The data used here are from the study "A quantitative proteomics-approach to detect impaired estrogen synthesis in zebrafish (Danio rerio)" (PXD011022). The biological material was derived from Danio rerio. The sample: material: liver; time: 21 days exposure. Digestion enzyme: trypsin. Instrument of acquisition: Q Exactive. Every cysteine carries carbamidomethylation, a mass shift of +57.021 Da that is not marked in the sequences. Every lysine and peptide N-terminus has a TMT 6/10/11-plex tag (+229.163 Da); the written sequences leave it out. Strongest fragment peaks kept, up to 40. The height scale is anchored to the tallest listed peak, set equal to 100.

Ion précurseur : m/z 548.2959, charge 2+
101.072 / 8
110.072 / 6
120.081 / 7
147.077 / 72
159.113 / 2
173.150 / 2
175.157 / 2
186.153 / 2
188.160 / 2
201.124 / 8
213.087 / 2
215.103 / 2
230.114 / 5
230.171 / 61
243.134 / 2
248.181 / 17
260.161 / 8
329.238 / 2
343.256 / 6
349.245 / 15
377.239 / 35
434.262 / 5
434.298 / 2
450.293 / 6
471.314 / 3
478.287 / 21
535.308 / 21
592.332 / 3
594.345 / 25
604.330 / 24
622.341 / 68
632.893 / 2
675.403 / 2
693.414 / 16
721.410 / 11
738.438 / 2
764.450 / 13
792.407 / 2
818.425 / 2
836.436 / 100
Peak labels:
- y1, 147.077
- y2, 260.161
- b1, 377.239
- b2, 478.287
- b3, 535.308
- b4, 622.341
- b5, 721.410
- b6, 836.436
- y2-NH3, 243.134
- b4-H2O, 604.330
- b6-H2O, 818.425
- a1, 349.245
- a2, 450.293
- a4, 594.345
- a5, 693.414
- VD internal, 215.103
- Imm-Q, 101.072
- Imm-F, 120.081
- intact tag, 230.171
Best hit: FTGSVDIQ
Probability correct: 0.99
Modified residues: only the fixed ones | Formula: C46[13C]4H79N10[15N]O16 | Theoretical neutral mass: 1094.5811 Da | Precursor error: -3.5 ppm | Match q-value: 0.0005 | Species: Danio rerio | Measured neutral mass: 1094.577 Da | Peptide ends: one end was not made by the enzyme